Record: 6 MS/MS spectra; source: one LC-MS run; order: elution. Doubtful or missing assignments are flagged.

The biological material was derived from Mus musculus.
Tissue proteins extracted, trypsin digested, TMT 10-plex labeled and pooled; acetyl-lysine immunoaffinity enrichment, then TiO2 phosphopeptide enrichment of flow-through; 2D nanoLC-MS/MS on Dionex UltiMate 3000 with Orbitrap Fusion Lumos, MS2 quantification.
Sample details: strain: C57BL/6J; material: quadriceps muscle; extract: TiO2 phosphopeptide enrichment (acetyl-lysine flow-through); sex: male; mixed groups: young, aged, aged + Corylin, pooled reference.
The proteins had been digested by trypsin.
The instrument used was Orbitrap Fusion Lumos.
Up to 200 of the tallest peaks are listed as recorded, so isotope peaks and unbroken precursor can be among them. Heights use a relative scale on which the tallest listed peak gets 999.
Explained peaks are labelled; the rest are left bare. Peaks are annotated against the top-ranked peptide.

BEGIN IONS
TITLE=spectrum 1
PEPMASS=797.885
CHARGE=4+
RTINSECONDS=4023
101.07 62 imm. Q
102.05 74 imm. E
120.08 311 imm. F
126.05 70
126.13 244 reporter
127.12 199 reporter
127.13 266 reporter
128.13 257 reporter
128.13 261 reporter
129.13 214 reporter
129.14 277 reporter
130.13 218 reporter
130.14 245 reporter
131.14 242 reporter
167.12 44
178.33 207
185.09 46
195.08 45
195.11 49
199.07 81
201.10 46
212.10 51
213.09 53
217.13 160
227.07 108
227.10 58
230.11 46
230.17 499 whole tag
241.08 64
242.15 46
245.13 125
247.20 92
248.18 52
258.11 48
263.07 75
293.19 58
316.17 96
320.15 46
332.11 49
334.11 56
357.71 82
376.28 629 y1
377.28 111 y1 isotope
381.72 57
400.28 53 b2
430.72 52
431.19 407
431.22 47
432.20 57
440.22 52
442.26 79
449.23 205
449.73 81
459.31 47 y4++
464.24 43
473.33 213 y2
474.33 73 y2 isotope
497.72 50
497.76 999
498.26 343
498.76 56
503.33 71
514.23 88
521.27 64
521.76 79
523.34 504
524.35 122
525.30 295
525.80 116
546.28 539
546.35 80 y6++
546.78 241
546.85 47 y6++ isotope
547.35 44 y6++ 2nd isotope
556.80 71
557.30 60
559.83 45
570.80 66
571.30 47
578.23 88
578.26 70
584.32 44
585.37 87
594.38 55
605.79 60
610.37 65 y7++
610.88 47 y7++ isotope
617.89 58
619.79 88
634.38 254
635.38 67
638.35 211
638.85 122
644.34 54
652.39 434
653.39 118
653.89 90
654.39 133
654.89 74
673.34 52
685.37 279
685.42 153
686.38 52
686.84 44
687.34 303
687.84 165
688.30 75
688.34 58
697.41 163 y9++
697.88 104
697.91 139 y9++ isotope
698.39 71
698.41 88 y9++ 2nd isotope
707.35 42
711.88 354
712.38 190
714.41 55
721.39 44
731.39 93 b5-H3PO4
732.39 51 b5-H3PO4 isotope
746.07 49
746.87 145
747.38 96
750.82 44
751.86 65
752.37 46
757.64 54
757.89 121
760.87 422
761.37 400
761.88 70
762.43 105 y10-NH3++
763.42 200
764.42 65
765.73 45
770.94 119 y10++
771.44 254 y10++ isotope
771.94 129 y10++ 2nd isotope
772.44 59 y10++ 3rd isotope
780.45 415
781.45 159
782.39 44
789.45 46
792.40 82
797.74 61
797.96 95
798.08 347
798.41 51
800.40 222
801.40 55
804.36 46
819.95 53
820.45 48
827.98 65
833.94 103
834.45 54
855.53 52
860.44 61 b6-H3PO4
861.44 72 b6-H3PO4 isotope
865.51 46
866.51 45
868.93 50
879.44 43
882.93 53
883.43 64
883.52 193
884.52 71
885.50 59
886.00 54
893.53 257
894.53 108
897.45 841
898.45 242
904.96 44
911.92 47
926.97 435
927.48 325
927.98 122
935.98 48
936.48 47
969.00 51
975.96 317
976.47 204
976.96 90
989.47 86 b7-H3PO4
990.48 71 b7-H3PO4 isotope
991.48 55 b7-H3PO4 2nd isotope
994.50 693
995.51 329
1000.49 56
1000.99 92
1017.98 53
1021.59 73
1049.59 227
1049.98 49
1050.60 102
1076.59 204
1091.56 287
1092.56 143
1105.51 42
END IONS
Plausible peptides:
#1 [TMT6plex]-GLFS[Phospho]DEEDSEDLFSSQSSSK[TMT6plex]PK[TMT6plex] at M+2, 75%

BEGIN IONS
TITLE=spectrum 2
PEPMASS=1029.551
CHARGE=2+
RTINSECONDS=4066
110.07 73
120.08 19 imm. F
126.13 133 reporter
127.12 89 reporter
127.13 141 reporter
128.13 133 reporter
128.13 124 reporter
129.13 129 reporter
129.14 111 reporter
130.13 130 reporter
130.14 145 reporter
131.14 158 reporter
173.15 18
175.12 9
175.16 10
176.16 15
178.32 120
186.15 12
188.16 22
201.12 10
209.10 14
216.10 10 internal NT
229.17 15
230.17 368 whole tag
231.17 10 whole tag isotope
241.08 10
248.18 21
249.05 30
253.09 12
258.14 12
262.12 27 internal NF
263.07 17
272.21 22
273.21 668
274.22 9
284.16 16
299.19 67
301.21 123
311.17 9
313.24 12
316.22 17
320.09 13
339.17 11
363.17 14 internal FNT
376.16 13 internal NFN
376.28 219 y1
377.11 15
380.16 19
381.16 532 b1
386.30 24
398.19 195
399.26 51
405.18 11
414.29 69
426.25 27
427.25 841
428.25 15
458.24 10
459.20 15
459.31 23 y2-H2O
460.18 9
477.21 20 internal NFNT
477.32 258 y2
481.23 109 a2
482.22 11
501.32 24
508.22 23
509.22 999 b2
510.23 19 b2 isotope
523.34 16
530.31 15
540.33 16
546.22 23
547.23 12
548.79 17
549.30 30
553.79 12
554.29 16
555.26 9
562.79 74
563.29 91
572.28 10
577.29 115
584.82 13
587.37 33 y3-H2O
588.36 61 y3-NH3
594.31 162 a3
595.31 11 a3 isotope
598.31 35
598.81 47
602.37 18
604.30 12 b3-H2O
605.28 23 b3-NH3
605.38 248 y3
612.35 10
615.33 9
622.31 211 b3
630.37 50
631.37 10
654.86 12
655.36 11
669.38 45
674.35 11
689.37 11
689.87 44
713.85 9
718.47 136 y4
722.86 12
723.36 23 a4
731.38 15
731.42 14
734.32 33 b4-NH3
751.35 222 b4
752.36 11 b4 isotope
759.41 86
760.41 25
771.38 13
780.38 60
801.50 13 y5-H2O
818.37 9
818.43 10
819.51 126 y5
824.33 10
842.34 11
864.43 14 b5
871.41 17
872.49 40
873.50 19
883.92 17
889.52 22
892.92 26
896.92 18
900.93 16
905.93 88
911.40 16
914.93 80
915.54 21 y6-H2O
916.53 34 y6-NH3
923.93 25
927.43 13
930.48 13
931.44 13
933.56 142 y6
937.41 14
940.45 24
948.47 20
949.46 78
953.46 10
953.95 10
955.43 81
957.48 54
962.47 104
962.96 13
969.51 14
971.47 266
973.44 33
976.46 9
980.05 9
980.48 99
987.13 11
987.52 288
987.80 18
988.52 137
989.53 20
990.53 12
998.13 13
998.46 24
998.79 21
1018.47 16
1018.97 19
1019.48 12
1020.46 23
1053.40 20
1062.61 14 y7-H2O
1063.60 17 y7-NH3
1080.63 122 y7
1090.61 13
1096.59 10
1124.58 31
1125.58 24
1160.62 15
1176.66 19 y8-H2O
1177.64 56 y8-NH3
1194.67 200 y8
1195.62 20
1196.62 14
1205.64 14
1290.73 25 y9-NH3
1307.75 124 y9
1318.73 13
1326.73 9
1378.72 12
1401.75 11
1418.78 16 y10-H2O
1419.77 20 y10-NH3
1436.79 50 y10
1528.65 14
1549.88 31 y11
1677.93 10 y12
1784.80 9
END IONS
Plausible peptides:
#1 [TMT6plex]-C[Trioxidation]QLEINFNTLQTK[TMT6plex], 90%
Modifications: a TMT 6/10/11-plex tag on the N-terminus, trioxidation on C1 and a TMT 6/10/11-plex tag on K13 | Theoretical neutral mass: 2057.0869 Da

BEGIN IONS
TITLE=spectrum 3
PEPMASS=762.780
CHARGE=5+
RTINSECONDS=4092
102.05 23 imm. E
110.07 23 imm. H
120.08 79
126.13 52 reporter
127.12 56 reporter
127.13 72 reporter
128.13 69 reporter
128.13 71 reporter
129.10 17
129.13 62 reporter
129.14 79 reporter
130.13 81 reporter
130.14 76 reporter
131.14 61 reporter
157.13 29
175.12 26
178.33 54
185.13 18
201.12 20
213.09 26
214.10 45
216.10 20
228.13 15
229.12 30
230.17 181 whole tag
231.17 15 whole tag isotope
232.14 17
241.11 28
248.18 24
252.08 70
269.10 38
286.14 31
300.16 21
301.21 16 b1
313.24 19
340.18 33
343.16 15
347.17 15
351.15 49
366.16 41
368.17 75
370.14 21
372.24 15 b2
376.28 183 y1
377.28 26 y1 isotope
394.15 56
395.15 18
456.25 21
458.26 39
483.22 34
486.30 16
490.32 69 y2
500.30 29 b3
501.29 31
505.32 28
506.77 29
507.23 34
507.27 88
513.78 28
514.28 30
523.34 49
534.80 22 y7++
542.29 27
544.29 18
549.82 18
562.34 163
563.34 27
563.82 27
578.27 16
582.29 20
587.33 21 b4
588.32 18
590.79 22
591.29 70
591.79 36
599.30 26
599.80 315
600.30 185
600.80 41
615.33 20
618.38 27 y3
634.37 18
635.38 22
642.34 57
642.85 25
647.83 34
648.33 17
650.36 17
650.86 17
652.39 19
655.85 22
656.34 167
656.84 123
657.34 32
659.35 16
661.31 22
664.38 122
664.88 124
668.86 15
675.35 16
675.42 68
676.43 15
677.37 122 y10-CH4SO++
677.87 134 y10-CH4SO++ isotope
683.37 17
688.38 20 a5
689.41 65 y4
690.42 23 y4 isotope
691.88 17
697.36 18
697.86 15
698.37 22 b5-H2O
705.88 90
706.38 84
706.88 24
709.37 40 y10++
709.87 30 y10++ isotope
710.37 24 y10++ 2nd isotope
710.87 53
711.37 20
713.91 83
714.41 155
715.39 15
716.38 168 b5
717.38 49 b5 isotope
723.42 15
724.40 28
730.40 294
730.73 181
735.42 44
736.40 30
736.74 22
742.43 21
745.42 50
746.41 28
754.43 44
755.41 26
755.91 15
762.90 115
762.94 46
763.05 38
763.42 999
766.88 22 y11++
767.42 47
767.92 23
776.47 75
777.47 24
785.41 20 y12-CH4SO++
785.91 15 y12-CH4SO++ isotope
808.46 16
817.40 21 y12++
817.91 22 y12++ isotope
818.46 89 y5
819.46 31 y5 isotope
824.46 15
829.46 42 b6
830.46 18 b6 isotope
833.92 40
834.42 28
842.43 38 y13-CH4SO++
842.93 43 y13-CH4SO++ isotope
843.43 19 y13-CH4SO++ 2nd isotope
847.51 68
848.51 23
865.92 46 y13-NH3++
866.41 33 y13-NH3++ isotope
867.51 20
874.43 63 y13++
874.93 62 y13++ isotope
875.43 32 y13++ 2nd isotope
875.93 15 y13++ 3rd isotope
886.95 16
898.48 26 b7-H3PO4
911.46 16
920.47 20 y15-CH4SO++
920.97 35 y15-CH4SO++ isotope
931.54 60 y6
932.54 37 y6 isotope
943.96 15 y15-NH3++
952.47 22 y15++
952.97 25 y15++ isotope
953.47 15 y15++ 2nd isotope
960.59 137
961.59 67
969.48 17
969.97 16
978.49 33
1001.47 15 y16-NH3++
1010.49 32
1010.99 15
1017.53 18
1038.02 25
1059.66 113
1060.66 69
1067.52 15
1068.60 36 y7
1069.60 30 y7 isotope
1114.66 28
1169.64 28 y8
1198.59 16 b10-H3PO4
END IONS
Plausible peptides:
#1 [TMT6plex]-AAQSQ[Deamidated]LS[Phospho]QGDLVVAIDGVNTDTM[Oxidation]THLEAQNK[TMT6plex], 85%
Modifications: a TMT 6/10/11-plex tag on the N-terminus, deamidation on Q5, phosphorylation on S7, oxidation on M23 and a TMT 6/10/11-plex tag on K31 | Theoretical neutral mass: 3808.8596 Da | Source protein: LIM domain-binding protein 3 (Ldb3, Q9JKS4)

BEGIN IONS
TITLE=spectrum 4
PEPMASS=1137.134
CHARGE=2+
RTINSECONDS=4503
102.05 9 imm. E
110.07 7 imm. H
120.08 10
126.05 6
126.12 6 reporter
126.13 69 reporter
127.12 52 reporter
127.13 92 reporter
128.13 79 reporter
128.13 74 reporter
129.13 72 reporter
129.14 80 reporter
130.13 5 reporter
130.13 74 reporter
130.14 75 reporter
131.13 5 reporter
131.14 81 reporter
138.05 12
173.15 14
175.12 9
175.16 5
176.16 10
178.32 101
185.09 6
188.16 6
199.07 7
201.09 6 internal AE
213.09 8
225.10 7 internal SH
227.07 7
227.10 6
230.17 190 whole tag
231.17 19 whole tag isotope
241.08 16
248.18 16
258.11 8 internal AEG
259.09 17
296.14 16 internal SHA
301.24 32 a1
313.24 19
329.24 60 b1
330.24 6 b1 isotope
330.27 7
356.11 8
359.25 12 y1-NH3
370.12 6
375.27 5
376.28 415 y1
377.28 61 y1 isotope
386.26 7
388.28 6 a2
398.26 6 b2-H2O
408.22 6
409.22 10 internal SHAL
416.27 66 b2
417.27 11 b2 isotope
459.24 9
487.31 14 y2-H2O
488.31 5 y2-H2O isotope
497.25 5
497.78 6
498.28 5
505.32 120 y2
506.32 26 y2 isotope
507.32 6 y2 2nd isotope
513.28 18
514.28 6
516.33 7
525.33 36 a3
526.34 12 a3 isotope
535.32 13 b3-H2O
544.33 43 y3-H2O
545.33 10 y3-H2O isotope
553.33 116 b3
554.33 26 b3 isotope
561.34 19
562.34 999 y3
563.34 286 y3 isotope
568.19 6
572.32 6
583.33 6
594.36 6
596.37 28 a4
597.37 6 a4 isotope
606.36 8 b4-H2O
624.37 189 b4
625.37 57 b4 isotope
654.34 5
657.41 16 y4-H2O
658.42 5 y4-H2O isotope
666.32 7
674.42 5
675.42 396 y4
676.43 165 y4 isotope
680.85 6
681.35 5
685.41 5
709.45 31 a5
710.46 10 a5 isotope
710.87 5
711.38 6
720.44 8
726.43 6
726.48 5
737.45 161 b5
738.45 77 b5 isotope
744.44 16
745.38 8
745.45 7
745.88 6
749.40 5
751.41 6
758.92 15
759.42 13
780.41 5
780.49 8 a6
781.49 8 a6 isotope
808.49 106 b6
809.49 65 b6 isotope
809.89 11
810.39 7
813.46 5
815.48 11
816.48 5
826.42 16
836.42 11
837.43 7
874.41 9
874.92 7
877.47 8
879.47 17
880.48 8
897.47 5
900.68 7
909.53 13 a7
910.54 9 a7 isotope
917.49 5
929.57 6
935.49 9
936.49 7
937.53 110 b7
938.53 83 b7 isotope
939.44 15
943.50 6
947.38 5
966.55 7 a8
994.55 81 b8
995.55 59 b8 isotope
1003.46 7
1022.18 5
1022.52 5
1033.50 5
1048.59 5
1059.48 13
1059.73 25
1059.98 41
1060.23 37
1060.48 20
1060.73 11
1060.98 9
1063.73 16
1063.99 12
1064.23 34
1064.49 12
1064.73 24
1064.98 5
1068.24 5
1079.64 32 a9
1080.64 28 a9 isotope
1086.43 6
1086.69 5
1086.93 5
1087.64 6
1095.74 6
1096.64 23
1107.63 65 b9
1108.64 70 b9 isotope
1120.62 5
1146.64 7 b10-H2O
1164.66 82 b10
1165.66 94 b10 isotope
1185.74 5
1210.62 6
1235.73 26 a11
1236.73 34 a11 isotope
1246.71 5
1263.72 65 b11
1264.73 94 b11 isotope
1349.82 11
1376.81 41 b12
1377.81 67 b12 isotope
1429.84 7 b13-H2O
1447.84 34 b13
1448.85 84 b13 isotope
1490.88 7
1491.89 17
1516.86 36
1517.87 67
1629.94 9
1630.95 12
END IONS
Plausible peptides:
#1 [TMT6plex]-VSHALAEGLGVIAC[Methylthio]IGEK[TMT6plex] at M+2, 99%
Modifications: a TMT 6/10/11-plex tag on the N-terminus, methylthio (MMTS) blocking on C14 and a TMT 6/10/11-plex tag on K18 | Theoretical neutral mass: 2270.2532 Da | Source protein: Triosephosphate isomerase (Tpi1, P17751)

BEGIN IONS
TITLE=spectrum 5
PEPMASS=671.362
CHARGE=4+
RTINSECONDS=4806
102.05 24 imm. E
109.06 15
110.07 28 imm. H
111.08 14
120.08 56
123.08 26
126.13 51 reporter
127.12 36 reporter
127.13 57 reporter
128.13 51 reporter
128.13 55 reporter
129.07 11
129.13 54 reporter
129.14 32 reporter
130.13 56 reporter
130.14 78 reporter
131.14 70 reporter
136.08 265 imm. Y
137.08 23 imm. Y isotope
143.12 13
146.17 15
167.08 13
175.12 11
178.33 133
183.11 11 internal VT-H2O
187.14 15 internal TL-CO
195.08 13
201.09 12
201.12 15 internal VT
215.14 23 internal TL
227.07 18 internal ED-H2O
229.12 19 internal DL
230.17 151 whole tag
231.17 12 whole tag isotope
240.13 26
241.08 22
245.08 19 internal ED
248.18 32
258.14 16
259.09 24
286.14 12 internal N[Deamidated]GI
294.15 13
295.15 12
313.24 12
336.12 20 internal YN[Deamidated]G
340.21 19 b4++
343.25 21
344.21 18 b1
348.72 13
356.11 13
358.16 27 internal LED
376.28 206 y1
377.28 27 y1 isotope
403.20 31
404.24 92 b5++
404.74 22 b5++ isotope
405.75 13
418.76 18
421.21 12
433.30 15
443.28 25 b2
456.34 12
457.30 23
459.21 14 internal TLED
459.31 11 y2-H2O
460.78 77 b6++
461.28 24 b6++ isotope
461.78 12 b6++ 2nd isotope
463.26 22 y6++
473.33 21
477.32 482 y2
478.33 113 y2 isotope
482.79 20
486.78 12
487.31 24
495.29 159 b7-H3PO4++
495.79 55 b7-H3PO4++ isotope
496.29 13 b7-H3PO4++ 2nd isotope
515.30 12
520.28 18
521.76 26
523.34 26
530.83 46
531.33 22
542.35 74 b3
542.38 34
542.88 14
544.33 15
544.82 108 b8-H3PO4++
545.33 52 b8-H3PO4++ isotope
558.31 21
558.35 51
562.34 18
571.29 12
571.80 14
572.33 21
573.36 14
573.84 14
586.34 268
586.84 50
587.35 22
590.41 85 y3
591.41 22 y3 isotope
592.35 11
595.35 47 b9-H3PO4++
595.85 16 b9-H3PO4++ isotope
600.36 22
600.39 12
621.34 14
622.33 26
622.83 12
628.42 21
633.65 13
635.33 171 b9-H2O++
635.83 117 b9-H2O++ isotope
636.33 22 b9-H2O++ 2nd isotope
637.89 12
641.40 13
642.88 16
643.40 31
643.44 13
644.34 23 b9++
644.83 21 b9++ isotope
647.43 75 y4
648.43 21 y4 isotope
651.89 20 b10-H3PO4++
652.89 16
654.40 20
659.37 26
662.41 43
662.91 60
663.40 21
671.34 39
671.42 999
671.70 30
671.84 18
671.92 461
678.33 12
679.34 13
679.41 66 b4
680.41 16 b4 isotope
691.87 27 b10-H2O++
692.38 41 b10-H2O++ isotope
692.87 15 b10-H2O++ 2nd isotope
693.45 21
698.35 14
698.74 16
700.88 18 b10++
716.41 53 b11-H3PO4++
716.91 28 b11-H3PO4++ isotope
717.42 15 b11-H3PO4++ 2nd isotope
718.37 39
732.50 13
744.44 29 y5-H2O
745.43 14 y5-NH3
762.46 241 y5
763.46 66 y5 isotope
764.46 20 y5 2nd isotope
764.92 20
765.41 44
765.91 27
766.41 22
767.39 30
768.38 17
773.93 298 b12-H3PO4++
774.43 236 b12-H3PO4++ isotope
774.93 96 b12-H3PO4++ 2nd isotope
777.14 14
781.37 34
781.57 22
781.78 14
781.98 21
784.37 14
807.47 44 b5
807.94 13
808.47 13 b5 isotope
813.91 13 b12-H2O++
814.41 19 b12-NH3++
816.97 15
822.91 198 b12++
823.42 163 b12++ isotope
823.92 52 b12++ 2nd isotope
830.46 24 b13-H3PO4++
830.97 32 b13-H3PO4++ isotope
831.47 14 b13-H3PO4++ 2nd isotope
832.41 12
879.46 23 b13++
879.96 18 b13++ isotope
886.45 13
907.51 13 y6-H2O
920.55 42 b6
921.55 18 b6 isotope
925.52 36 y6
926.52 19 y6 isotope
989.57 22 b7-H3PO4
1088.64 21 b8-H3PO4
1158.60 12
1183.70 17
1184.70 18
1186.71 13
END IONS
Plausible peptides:
#1 [TMT6plex]-NVVHQLS[Phospho]VTLEDLYN[Deamidated]GITK[TMT6plex], 90%
Modifications: a TMT 6/10/11-plex tag on the N-terminus, phosphorylation on S7, deamidation on N15 and a TMT 6/10/11-plex tag on K19 | Theoretical neutral mass: 2681.4083 Da | Source protein: DnaJ homolog subfamily A member 4 (Dnaja4, Q9JMC3)

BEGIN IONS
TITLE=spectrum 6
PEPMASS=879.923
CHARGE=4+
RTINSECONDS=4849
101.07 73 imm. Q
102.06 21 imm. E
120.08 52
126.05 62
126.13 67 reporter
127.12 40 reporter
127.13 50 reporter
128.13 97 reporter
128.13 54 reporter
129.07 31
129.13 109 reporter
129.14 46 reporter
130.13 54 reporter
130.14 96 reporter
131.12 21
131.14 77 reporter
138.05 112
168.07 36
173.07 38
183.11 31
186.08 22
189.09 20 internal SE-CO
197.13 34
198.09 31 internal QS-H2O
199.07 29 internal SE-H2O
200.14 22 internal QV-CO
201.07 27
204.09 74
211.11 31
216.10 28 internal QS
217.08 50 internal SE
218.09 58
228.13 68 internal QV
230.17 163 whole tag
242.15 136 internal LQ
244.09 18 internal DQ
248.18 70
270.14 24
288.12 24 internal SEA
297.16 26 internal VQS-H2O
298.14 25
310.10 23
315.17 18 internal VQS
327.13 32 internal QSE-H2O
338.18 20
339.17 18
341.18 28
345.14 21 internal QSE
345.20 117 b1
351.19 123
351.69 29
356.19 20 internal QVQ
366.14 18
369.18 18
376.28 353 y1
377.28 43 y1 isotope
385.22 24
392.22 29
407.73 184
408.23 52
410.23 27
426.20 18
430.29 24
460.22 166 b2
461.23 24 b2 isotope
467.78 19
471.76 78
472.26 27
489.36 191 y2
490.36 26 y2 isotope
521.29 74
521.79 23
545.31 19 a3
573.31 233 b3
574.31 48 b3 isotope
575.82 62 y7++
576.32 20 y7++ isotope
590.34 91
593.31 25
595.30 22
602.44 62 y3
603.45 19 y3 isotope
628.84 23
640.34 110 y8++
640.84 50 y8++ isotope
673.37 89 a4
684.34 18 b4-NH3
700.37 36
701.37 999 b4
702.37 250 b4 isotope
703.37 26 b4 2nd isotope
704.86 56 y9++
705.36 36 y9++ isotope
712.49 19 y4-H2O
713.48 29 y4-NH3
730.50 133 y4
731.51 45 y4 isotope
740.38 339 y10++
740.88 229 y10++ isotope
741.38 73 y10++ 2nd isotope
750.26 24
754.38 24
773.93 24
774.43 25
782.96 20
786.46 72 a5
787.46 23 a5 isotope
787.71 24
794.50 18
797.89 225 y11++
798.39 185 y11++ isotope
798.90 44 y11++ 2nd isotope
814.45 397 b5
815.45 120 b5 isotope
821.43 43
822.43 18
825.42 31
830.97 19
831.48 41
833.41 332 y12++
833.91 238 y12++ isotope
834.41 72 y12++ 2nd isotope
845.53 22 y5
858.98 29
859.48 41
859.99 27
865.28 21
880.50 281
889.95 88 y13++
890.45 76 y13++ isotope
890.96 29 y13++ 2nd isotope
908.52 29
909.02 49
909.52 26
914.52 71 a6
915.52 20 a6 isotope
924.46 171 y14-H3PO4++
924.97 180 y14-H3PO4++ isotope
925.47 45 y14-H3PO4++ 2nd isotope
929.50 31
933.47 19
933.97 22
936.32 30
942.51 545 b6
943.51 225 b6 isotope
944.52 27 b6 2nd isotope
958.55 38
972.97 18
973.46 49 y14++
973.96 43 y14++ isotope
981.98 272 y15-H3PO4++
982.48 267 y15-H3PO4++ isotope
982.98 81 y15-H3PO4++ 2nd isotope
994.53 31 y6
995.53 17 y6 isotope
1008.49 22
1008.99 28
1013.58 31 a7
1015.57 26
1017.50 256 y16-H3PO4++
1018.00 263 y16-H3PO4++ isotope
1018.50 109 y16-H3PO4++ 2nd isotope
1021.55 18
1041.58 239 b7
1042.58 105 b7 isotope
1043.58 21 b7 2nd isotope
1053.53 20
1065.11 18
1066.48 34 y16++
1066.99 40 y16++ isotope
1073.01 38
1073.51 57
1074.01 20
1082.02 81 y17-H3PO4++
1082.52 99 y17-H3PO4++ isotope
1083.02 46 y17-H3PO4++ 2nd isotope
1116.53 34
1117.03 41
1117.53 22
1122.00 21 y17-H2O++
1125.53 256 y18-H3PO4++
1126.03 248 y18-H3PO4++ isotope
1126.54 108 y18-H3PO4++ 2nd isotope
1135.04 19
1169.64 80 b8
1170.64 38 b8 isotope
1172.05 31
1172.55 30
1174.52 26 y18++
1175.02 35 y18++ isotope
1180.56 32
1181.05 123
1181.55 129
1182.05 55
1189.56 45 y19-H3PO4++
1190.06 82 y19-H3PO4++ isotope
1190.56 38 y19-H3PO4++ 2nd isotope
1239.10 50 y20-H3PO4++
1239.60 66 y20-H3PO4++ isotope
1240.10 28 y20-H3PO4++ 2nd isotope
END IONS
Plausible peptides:
#1 [TMT6plex]-N[Deamidated]DLQLQVQSEADS[Phospho]LADAEERC[Methylthio]DQLIK[TMT6plex], 90%
Modifications: a TMT 6/10/11-plex tag on the N-terminus, deamidation on N1, phosphorylation on S13, methylthio (MMTS) blocking on C21 and a TMT 6/10/11-plex tag on K26 | Theoretical neutral mass: 3515.6567 Da | Source protein: Myosin-1 (Myh1, Q5SX40)